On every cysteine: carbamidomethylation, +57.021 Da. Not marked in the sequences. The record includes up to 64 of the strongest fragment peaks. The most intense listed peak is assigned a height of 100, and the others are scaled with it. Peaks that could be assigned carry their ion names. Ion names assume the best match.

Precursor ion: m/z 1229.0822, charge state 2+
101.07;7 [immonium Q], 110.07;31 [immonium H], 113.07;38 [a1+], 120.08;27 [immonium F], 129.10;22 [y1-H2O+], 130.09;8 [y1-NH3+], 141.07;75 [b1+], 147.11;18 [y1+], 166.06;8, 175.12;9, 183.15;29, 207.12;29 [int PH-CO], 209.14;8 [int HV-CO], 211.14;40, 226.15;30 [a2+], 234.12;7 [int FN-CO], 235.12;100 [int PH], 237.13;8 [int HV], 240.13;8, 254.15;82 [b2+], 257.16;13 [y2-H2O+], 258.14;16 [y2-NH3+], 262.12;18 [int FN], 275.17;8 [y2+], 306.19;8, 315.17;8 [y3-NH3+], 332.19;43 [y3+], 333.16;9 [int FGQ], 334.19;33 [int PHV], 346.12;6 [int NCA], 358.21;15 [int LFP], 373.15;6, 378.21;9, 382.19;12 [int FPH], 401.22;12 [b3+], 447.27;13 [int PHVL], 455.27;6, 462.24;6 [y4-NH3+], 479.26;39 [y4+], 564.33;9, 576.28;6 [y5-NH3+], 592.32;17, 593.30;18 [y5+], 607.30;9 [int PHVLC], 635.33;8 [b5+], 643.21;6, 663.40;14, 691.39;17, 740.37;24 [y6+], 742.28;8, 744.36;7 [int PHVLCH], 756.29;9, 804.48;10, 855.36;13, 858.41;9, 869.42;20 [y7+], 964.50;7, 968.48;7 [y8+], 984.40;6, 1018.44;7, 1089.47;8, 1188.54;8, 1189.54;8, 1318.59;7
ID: [Carbamyl]-PLFPHVLCHNCAVEFNFGQK
Confidence in the match: 99%
PTMs: carbamylation on the N-terminus; Elemental formula: C111H161N31O29S2; Calculated mass: 2456.1518 Da; Cleavages seen: 12 of 19; Protein: Heterogeneous nuclear ribonucleoprotein U (HNRNPU, Q00839); Residues: 443-462; Measured neutral mass: 2456.150 Da; Residues whose order the peaks leave open: P4-H5, V6-A12

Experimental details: The origin of the sample is Homo sapiens. Sample details: clinical group: histologically normal; time: adult; material: CD4+ T cells; extract: basic reversed-phase peptide fractionation; method: basic reversed-phase fractionation, LTQ Orbitrap Velos; fraction: 02. The proteins had been digested by trypsin. MS/MS fragmentation: HCD.